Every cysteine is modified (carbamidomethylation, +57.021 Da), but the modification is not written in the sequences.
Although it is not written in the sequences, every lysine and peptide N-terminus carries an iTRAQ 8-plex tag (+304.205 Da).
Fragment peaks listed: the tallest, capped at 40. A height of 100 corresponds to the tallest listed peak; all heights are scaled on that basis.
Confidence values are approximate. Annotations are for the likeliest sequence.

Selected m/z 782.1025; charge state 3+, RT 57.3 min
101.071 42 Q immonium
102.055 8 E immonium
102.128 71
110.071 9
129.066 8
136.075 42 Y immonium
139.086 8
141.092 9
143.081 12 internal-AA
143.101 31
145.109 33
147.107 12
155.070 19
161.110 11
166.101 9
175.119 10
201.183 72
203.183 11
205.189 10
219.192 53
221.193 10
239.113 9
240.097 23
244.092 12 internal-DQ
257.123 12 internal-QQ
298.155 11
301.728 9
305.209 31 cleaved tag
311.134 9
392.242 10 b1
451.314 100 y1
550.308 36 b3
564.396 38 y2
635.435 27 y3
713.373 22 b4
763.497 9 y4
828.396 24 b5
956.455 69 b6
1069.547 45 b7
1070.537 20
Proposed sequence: SSAYDQLIAAEQQAIK [99%]
Modified residues: only the fixed ones; Formula: C89[13C]14H170N26[15N]2O33; Calculated monoisotopic mass: 2343.2895 Da; Intensity explained: 54%; Cleavages seen: 10 of 15; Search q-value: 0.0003; Organism: Drosophila melanogaster

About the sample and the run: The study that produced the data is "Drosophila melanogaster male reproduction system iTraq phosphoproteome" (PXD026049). The material is from Drosophila melanogaster. Recorded for this sample: material: male reproductive system (testis, accessory gland, ejaculatory duct, ejaculatory bulb); extract: TiO2 phosphopeptide enrichment; mixed conditions: Wolbachia wMel-infected and uninfected males, 3 replicates each. Digestion was done with trypsin. Instrument: Q Exactive HF, HCD.